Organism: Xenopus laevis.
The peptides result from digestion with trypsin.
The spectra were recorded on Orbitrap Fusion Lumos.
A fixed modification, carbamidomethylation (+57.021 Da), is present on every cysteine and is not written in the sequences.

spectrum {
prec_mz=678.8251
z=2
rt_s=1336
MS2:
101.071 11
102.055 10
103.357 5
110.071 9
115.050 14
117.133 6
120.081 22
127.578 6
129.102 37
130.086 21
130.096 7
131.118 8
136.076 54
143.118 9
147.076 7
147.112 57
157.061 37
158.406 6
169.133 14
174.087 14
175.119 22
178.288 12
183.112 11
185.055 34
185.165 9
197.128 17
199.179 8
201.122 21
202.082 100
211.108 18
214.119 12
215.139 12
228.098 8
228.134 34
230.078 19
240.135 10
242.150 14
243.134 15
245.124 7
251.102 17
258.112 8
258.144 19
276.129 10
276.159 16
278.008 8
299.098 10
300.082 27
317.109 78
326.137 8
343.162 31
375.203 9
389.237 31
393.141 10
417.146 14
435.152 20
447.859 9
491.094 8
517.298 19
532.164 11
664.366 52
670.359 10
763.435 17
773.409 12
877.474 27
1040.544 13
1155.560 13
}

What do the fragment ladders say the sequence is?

Neutral precursor mass: 1355.636 Da, from m/z 678.8251 at charge 2+.

y series, read from the C-terminus, beginning at water plus a proton (19.018):
y1 147.112: +128.094 = K
y2 276.159: +129.047 = E
y3 389.237: +113.078 = L/I
y4 517.298: +128.061 = Q
y5 664.366: +147.068 = F
y6 763.435: +99.069 = V
y7 877.474: +114.039 = N
y8 1040.544: +163.070 = Y
y9 1155.560: +115.016 = D
Step from the final y ion to the whole peptide (MH+): 201.08 = a gap (could be N + S, in either order)

Stepping through the b ions from the N-terminus, beginning from a proton (1.007):
b2 202.082: +201.075 = a gap (could be N + S, in either order)
b3 317.109: +115.027 = D

Result: {201.075}DYNVFQLEK, incomplete where a mass is shown. Each L may be isoleucine.

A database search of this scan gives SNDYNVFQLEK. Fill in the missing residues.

201.075 Da is SN, whose residues add up to 201.075.
Peptide mass: 1355.636 Da (calculated).

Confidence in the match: 0.99
Peak annotations: 101.071 (immonium Q); 102.055 (immonium E); 120.081 (immonium F); 129.102 (y1-H2O); 130.086 (y1-NH3); 136.076 (immonium Y); 147.112 (y1); 174.087 (a2); 185.055 (b2-NH3); 202.082 (b2); 214.119 (NV internal); 215.139 (LE-CO internal); 230.078 (ND internal); 242.150 (QL internal); 243.134 (LE internal); 258.144 (y2-H2O); 276.159 (y2); 299.098 (b3-H2O); 300.082 (b3-NH3); 317.109 (b3); 375.203 (VFQ internal); 389.237 (y3); 393.141 (NDY internal); 517.298 (y4); 664.366 (y5); 763.435 (y6); 877.474 (y7); 1040.544 (y8); 1155.560 (y9)